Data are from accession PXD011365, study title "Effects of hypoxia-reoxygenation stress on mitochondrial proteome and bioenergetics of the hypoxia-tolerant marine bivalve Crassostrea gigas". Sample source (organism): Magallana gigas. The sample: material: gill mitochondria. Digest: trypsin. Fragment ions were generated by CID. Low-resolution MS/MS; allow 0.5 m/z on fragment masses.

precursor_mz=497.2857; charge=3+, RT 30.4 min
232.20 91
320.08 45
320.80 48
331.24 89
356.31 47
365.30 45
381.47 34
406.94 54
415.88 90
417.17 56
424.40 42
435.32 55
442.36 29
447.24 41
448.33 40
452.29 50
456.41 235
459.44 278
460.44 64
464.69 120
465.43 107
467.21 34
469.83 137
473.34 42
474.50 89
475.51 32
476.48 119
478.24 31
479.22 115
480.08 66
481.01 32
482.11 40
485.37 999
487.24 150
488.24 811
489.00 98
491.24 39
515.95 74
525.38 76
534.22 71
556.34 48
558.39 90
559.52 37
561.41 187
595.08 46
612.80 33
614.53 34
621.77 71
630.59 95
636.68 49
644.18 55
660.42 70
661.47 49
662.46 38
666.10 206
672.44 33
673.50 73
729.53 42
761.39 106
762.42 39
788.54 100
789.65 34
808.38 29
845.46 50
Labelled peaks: 561.41 [y5 or b5], 465.43 [b9++ or y9++], 761.39 [y7], 415.88 [b8++], 474.50 [b4], 660.42 [y6], 729.53 [b7], 762.42 [y7 isotope], 381.47 [y7++], 475.51 [b4 isotope]
Peptide matches: {"RVAM[+15.9949]SPATVTVLTK": "near certain"}
Elemental formula: C64H116N18O20S
Calculated mass: 1488.8334 Da
Precursor mass error: +1.3 ppm
Bond coverage: 3 of 13
Protein match: NAD(P) transhydrogenase, mitochondrial (CGI_10012611, K1QU53)
Organism: Magallana gigas
Precursor neutral mass: 1488.835 Da
Residues the ladder does not order: R1-M4, S5-A7, V9-K14